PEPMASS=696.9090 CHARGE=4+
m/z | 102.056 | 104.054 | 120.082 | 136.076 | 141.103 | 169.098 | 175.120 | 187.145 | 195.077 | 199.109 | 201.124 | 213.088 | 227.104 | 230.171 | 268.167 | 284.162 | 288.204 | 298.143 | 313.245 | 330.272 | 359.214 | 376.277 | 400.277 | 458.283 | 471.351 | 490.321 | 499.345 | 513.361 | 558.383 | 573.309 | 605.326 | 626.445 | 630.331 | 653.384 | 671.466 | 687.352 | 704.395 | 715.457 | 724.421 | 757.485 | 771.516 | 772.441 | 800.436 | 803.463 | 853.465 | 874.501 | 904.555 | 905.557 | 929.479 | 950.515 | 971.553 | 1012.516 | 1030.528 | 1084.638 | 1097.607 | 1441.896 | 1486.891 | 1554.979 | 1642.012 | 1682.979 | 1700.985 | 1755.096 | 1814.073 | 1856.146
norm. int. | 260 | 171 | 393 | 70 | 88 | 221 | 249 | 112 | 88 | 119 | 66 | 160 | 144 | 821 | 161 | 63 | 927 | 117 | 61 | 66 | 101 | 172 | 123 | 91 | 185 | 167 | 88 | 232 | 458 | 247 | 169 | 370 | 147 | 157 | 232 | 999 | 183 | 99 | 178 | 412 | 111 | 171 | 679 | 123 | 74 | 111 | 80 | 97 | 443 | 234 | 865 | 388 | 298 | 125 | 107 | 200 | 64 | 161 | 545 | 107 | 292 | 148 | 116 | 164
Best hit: [+229.1629]-EVDGGLETLSLK[+229.1629]LPAVVTTDLR 0.99
Modified residues: a TMT 6/10/11-plex tag on the N-terminus and a TMT 6/10/11-plex tag on K12
Theoretical neutral mass: 2783.6050 Da
Error: +0.7 ppm
Matched intensity: 71%
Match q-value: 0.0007
Protein: Electron transfer flavoprotein subunit beta (fixA, Q0KDG0)
Protein's organism: Cupriavidus necator
Stretches of unproven order: T18-D20
Assigned peaks:
imm(E): 102.056
internal PA-CO: 141.103
internal PA: 169.098
y1: 175.120
internal LS: 201.124
cleaved tag: 230.171
internal PAV: 268.167
y2: 288.204
b1: 359.214
b2: 458.283
internal LK[+229.1629]: 471.351
internal SLK[+229.1629]: 558.383
b3: 573.309
y5: 605.326
b4: 630.331
internal LSLK[+229.1629]: 671.466
b5: 687.352
y6: 704.395
a6: 772.441
b6: 800.436
y7: 803.463
y8: 874.501
b7: 929.479
y9: 971.553
b8-H2O: 1012.516
b8: 1030.528
y10: 1084.638
y11: 1441.896
y12: 1554.979
y13: 1642.012
b12-H2O: 1682.979
b12: 1700.985
y14: 1755.096
b13: 1814.073
y15: 1856.146

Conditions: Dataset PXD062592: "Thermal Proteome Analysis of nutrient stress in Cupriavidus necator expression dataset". Organism(s): Cupriavidus necator H16. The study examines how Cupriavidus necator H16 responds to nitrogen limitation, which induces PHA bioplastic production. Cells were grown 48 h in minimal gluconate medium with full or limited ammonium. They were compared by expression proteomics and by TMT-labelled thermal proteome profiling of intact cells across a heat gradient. Sample conditions: strain: H16; material: cells. Protease for the digest: trypsin. For these measurements the instrument was Q Exactive. Peaks come from MaxQuant's processed lists, in which most multiply charged fragments are given as 1+.